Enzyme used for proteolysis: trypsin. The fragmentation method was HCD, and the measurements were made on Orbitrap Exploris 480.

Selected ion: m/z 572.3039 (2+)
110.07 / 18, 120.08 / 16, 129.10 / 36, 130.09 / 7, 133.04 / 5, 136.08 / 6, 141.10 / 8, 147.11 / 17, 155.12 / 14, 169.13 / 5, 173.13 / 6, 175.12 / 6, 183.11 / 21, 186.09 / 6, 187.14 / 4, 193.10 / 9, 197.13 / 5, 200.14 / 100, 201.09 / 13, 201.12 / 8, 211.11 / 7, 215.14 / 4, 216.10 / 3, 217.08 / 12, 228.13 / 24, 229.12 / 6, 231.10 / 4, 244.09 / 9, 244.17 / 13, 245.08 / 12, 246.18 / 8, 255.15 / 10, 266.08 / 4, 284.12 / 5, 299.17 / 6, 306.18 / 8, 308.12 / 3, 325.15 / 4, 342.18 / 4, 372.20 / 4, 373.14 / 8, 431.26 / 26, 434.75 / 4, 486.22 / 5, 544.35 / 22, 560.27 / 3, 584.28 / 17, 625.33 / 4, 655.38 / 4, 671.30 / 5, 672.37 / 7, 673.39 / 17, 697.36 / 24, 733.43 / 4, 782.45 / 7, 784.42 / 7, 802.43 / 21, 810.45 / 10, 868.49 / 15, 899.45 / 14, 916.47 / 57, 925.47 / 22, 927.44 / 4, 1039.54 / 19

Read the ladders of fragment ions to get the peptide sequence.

The precursor's neutral mass is 1142.593 Da, given m/z 572.3039 and charge 2+.

y series (read from the C-terminus; start 19.018, water plus a proton):
y1 147.11: +128.09 = K
y2 246.18: +99.07 = V
y4 431.26: +185.08 = a gap, perhaps A + N, or G + Q
y5 544.35: +113.09 = L/I
y6 673.39: +129.04 = E
y7 802.43: +129.04 = E
y8 916.47: +114.04 = N
MH+ exceeds the last y ion by 227.13, corresponding to a gap, perhaps A + R, or L/I + N, or Q + V

b series read N-terminus first; origin at a proton (1.007):
b2 228.13: +227.12 = a gap, perhaps A + R, or L/I + N, or Q + V
b3 342.18: +114.05 = N

The steps fix <227.12>NEEL<185.08>VK, where a mass stands for residues that they leave open. Read L as L or I.

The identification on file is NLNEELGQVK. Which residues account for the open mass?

- NL: calculated 227.127, observed 227.12
- GQ: calculated 185.080, observed 185.08
The peptide's calculated mass is 1142.593 Da.

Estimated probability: 99%
Peak identities: 200.14: a2; 916.47: y8; 129.10: y1-H2O; 431.26: y4; 228.13: b2; 544.35: y5; 802.43: y7; 147.11: y1; 673.39: y6; 899.45: y8-NH3; 244.09: internal-NE; 246.18: y2; 373.14: internal-NEE; 130.09: y1-NH3; 211.11: b2-NH3; 784.42: y7-H2O; 186.09: internal-GQ; 299.17: internal-LGQ; 486.22: internal-LNEE; 655.38: y6-H2O; 342.18: b3; 325.15: b3-NH3; 216.10: internal-NE-CO